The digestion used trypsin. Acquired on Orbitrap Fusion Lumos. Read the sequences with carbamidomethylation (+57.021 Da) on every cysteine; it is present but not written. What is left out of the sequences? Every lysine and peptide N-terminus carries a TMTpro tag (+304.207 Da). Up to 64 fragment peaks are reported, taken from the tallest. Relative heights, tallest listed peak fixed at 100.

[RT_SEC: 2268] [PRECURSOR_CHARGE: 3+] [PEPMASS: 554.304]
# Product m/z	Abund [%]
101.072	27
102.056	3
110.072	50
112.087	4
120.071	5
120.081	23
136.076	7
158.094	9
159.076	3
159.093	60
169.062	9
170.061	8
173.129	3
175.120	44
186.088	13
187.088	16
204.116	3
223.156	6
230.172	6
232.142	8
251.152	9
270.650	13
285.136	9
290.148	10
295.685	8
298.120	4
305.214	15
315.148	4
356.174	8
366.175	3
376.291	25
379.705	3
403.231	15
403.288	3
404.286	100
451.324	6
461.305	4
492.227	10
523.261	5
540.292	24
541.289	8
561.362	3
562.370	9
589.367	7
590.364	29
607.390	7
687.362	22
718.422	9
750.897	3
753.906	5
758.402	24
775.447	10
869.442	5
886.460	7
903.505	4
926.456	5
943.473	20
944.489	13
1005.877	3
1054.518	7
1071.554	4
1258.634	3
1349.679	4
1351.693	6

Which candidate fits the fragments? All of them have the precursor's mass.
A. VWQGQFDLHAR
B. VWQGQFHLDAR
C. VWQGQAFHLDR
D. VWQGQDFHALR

Candidate C. Matches (b and y ions) = 11 for A, 11 for B, 16 for C and 12 for D.

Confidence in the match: 99%
Peak assignments: {"Imm-Q": 101.072, "Imm-H": 110.072, "Imm-R-NH3": 112.087, "Imm-F": 120.081, "y1-NH3": 158.094, "Imm-W": 159.093, "y1": 175.120, "internal QG": 186.088, "internal HL-CO": 223.156, "internal HL": 251.152, "y4²⁺": 270.650, "internal FH": 285.136, "y2": 290.148, "intact tag": 305.214, "internal WQ": 315.148, "internal AFH": 356.174, "a1": 376.291, "y6²⁺": 379.705, "y3": 403.231, "b1": 404.286, "y4-NH3": 523.261, "y4": 540.292, "a2": 562.370, "b2": 590.364, "y5": 687.362, "b3": 718.422, "y6": 758.402, "b4": 775.447, "y7-NH3": 869.442, "y7": 886.460, "b5": 903.505, "y8-NH3": 926.456, "y8": 943.473, "y9-NH3": 1054.518, "y9": 1071.554}